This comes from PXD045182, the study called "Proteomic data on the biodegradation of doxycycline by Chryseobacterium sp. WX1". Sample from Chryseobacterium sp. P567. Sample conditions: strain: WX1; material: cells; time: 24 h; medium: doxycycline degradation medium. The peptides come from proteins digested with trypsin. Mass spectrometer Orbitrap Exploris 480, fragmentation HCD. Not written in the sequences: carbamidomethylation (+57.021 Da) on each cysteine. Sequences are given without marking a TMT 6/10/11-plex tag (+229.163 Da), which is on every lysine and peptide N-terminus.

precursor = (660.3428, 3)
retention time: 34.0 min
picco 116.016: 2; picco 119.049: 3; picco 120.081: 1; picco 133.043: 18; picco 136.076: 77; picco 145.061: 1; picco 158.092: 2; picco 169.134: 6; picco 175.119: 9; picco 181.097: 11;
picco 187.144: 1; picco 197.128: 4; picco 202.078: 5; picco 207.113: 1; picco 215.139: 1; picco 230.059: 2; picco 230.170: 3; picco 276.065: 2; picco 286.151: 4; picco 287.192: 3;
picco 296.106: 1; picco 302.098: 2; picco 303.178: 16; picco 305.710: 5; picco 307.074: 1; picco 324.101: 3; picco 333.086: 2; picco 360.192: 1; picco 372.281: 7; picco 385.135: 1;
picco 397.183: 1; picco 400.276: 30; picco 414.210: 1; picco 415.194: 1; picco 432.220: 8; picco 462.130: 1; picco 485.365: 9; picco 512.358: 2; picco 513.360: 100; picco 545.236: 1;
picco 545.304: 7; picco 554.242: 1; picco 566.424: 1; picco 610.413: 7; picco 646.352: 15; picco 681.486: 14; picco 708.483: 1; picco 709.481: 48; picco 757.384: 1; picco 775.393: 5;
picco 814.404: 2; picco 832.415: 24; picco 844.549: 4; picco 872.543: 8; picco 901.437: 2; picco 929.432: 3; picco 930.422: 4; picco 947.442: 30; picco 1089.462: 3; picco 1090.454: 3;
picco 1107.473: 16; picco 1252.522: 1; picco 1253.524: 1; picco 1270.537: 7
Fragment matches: y1+ (175.119), y2+ (303.178), y3+ (432.220), y4+ (545.304), y5+ (646.352), y6+ (775.393), y7+ (832.415), y8+ (947.442), y9+ (1107.473), y9++ (554.242), y10+ (1270.537), b1+ (287.192), b2+ (400.276), b3+ (513.360), b4+ (610.413), b5+ (709.481), b6+ (872.543), y1-NH3+ (158.092), y2-NH3+ (286.151), y3-H2O+ (414.210), y3-NH3+ (415.194), y6-H2O+ (757.384), y7-H2O+ (814.404), y8-H2O+ (929.432), y8-NH3+ (930.422), y9-H2O+ (1089.462), y9-NH3+ (1090.454), y9-H2O++ (545.236), y10-H2O+ (1252.522), a2+ (372.281), a3+ (485.365), a5+ (681.486), a6+ (844.549), int(PV-CO) (169.134), int(TL-CO) (187.144), int(PV) (197.128), int(TL) (215.139), int(CN(+0.98)) (276.065), int(YC-CO) (296.106), int(N(+0.98)GE) (302.098), int(YC) (324.101), int(CN(+0.98)G) (333.086), int(PVY) (360.192), int(CN(+0.98)GE) (462.130), imm C(cam) (133.043), imm Y (136.076), tag ion (230.170), y10-H2O+ isotope (1253.524)
Shortlist:
1. GLIPVYCN(+0.98)GETLEQR [99%]
Theoretical neutral mass: 1978.0033 Da; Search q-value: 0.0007; Order taken from the database: none